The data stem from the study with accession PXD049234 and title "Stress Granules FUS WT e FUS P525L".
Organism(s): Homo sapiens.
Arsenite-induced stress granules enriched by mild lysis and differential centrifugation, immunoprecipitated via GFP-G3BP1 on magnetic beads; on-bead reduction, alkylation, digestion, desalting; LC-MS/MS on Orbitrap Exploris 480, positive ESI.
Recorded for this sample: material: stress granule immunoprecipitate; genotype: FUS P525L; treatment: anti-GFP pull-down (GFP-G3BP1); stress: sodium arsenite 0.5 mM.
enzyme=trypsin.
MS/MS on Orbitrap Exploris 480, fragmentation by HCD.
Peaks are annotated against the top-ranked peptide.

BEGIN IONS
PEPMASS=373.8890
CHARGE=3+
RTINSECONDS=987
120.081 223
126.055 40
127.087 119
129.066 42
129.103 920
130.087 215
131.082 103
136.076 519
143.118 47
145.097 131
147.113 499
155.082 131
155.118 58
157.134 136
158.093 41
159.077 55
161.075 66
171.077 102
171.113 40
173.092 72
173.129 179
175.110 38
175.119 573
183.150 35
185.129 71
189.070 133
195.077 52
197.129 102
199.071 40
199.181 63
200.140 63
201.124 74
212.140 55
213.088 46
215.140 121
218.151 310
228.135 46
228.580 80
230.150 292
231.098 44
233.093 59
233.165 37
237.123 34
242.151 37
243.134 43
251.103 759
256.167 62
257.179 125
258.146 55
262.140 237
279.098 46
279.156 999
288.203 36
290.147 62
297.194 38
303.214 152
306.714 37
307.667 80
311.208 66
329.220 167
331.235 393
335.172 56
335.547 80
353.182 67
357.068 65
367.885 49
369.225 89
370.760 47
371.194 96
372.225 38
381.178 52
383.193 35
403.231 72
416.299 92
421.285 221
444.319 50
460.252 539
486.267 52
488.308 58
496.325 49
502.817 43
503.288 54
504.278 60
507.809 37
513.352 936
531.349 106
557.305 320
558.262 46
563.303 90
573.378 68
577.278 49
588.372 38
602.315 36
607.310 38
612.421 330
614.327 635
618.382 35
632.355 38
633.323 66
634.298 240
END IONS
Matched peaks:
immonium Y 136.076
y1-NH3 158.093
y1 175.119
y3-NH3^2+ 200.140
a2 251.103
y4^2+ 257.179
b2 279.098
y2 303.214
y5^2+ 306.714
TKV-H2O internal 311.208
TKV internal 329.220
y8^3+ 335.547
parent-H2O^3+ 367.885
y6^2+ 370.760
y3 416.299
y7^2+ 421.285
y4-NH3 496.325
y8^2+ 502.817
y4 513.352
b5 607.310
y5 612.421
Ranked matches:
- DYTKVPIKR [high]
Modifications: none | Elemental formula: C51H86N14O14 | Calculated mass: 1118.6448 Da | Intensity explained: 30% | Bonds covered: 8 of 8 | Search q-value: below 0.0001
Likely co-fragmented peptide: MGPGIDR, charge 2, m/z 373.19; its peaks: b2 189.070, y2 290.147, y3 403.231, y4 460.252, y5 557.305, y6 614.327